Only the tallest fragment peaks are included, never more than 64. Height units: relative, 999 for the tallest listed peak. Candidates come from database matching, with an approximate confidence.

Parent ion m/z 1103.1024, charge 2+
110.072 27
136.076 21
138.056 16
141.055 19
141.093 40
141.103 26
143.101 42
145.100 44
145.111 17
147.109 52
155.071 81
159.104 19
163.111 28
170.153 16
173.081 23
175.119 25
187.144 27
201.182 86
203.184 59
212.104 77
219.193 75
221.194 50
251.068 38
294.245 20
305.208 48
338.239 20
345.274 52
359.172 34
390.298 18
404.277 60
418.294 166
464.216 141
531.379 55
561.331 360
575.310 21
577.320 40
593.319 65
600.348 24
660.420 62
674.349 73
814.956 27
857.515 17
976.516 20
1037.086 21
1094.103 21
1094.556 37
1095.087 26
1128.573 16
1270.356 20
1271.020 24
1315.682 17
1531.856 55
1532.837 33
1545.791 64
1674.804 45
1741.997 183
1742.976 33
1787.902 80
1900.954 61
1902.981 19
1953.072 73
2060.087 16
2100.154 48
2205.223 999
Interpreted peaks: 464.216 [y4] | 674.349 [y6] | 1545.791 [y14] | 1674.804 [y15] | 1787.902 [y16] | 418.294 [b1] | 531.379 [b2] | 660.420 [b3] | 1531.856 [b11] | 814.956 [b12 2+] | 1741.997 [b13] | 1953.072 [b15] | 2100.154 [b16] | 390.298 [a1] | 1094.103 [p-H2O 2+] | 359.172 [internal-PNF] | 305.208 [cleaved tag]
Best hit: [+304.2054]-LLEGEESRISLPLPNFS (confidence 0.99)
Elemental formula: C92[13C]7H161N24[15N]O31; Calculated mass: 2204.1996 Da; Mass error: -4.2 ppm; Matched intensity: 29%; Bond coverage: 8 of 16; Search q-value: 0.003; Termini: one end was not made by the enzyme; Stretches of unproven order: G4-L11, P14-N15

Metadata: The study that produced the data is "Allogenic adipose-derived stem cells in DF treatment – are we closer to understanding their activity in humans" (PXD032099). Derived from Homo sapiens. Sample details: material: wound scraping; clinical group: neuropathic diabetic foot ulcer. Proteolysis: trypsin. The mass spectrometer used for acquisition was Q Exactive. Fragment peaks have been charge-reduced to 1+ wherever their charge could be determined.